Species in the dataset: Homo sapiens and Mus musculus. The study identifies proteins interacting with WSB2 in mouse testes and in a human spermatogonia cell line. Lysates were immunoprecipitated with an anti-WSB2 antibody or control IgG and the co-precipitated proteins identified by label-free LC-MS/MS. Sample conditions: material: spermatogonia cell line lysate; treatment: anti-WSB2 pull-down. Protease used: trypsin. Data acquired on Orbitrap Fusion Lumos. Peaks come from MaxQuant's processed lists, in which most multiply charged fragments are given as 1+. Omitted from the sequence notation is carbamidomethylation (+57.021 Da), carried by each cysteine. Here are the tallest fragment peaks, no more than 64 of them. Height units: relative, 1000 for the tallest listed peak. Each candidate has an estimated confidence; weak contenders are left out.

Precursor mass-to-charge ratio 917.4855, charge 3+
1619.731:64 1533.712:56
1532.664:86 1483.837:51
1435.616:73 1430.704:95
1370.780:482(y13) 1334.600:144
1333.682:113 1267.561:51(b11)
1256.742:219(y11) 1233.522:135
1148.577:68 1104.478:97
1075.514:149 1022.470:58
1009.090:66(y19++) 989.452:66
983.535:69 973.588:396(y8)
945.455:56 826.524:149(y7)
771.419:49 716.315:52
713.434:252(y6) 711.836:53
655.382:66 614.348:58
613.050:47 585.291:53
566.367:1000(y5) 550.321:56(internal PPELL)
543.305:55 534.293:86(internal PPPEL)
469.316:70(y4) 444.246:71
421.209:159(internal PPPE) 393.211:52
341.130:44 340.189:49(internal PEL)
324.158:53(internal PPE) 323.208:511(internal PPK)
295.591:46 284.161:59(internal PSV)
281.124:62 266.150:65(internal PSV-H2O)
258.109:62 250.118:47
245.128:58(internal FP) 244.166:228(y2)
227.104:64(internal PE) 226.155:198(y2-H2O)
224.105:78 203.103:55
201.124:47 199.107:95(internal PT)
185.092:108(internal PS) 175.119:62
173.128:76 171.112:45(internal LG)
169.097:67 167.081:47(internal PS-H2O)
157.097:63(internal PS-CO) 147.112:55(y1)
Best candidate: CSKPTCPPPELLGGPSVFIFPPKPK (0.90)
Modified residues: only the fixed ones
Chemical formula: C128H200N30O33S2
Monoisotopic mass: 2749.4336 Da
Precursor mass error: +0.4 ppm
Backbone bonds with an ion: 11 of 24
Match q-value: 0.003
Observed mass: 2749.435 Da
Termini: one end was not made by the enzyme